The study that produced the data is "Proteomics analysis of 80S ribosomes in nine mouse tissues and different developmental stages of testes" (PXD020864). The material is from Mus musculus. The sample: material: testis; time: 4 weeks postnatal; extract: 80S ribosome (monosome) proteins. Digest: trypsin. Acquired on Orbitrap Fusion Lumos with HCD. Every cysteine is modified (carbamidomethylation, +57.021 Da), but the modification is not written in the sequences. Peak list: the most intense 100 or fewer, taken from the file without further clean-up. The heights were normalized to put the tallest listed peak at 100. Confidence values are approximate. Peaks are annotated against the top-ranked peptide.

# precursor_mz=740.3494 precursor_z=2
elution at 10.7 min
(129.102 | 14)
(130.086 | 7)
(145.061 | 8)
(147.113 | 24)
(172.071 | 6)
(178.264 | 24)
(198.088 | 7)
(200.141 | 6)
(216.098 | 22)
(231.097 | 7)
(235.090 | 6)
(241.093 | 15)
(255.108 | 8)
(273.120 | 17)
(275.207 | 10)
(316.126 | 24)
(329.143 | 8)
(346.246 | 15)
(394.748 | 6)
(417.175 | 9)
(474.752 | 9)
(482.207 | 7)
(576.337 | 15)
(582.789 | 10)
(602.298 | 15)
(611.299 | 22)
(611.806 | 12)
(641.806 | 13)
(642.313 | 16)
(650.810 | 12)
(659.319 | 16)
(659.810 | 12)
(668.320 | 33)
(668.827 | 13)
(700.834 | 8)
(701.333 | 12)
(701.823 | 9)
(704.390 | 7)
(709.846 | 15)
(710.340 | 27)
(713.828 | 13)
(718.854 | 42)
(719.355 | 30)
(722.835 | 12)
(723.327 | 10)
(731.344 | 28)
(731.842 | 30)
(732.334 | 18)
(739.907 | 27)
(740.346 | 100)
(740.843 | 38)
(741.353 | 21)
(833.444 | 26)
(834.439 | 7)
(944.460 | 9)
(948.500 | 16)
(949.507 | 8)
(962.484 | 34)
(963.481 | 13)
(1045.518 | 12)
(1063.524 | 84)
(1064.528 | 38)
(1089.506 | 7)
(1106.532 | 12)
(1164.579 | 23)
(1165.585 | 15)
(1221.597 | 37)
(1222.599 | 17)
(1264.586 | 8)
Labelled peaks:
740.346: precursor++
1063.524: y9
1064.528: y9 13C
740.843: precursor++ 13C
1221.597: y11
962.484: y8
668.320: y12++
731.842: precursor-NH3++
731.344: precursor-H2O++
833.444: y7
147.113: y1
316.126: b3
1164.579: y10
611.299: y11++
273.120: int NGT
1222.599: y11 13C
659.319: y12-H2O++
602.298: y11-H2O++
576.337: y5
346.246: y3
241.093: b2-H2O
1165.585: y10 13C
129.102: y1-H2O
963.481: y8 13C
668.827: y12++ 13C
611.806: y11++ 13C
659.810: y12-NH3++
1045.518: y9-H2O
582.789: y10++
275.207: y2
944.460: y8-H2O
417.175: b4
145.061: b1
255.108: int NGT-H2O
130.086: y1-NH3
704.390: y6
231.097: int TE
200.141: int AK
172.071: int NG
Rank 1: (carb)-TNGTTEEQTEAKK (prob. 90%)
Modified residues: carbamylation on the N-terminus; Theoretical neutral mass: 1478.6849 Da; Mass error: -0.4 ppm; Share of listed intensity explained: 66%; Cleavages seen: 11 of 12; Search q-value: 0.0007; Protein match: Cell growth-regulating nucleolar protein (Lyar, Q08288); Residues: 171-183; Neutral mass: 1478.684 Da